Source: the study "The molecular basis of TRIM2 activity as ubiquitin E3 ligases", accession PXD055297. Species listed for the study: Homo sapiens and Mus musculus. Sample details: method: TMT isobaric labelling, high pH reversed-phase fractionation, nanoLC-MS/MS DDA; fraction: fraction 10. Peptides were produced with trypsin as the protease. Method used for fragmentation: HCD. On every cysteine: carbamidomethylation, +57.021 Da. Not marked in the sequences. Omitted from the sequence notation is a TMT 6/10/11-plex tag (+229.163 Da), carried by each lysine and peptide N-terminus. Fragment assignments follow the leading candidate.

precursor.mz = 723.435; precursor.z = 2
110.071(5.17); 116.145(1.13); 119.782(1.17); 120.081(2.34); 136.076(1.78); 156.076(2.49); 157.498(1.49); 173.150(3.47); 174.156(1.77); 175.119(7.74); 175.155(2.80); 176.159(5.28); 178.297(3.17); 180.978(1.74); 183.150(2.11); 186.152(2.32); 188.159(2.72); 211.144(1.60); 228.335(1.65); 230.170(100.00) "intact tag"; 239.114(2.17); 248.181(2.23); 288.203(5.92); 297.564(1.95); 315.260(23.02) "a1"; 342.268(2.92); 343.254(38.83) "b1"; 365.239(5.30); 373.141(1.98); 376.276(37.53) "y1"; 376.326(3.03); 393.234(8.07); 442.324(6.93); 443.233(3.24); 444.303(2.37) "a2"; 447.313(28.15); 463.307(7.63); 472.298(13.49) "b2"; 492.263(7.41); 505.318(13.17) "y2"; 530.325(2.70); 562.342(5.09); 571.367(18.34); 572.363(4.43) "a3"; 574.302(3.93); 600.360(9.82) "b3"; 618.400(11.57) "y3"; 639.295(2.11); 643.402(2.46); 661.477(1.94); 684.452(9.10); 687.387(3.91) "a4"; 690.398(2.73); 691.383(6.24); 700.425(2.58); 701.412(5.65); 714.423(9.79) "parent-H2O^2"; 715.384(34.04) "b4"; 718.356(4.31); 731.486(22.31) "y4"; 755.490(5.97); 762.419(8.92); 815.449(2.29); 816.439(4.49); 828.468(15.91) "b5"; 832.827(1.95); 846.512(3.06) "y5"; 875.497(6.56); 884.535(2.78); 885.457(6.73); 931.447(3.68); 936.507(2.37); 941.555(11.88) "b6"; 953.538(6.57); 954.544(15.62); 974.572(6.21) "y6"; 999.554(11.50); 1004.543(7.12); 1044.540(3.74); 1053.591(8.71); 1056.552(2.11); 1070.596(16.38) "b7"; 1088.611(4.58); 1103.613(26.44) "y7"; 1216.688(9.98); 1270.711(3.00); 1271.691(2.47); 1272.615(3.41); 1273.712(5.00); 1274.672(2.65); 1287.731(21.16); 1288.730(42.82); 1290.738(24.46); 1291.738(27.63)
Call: LEQDILEK
How sure: 65%
Runners-up: IEQDLLEK, probability 30%